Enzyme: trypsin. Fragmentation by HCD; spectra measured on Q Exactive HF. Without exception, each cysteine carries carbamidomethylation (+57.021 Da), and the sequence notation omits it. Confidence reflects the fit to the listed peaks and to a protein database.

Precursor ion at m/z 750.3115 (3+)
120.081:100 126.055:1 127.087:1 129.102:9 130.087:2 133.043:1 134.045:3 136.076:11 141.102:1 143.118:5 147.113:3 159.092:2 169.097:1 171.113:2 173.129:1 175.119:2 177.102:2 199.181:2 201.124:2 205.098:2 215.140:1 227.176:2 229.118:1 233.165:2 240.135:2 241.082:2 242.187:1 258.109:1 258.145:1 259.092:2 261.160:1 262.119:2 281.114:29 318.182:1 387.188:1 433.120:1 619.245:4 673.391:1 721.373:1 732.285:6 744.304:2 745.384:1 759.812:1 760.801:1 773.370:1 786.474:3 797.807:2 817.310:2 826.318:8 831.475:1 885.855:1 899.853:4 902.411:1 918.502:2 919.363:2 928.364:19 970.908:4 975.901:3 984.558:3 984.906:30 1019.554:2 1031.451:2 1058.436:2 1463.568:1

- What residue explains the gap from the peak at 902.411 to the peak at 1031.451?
  Here the gap is 129.040, a match for glutamate (E) with its residue mass of 129.043.

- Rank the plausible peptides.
  KEEKEEEESDDDMGFGLFD
Reliability: near certain
Other candidates: -

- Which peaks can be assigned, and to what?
  imm(F)	120.081
y1	134.045
internal GL-CO	143.118
internal GL	171.113
internal GF-CO	177.102
internal GF	205.098
internal LF-CO	233.165
b2-H2O	240.135
internal EE-H2O	241.082
b2	258.145
internal EE	259.092
internal LF	261.160
internal GFG	262.119
y2	281.114
internal FGL	318.182
b3	387.188
internal SDDD	433.120
b12 2+	732.285
precursor-H2O 3+	744.304
b6	773.370
b13 2+	797.807
b14-H2O 2+	817.310
b14 2+	826.318
b15 2+	899.853
b7	902.411
b16-H2O 2+	919.363
b16 2+	928.364
b17-H2O 2+	975.901
b17 2+	984.906
b8	1031.451
b18 2+	1058.436
b12	1463.568

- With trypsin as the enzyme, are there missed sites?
  Yes, 2: after K1 and K4.

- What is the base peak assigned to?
  Assignment for m/z 120.081: imm(F), i.e. the immonium ion of phenylalanine.

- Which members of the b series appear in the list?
  b2, b3, b6, b7, b8, b12, b13, b14, b15, b16, b17 and b18.

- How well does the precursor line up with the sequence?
  From the calculated m/z, 750.3073, an error of +5.6 ppm follows.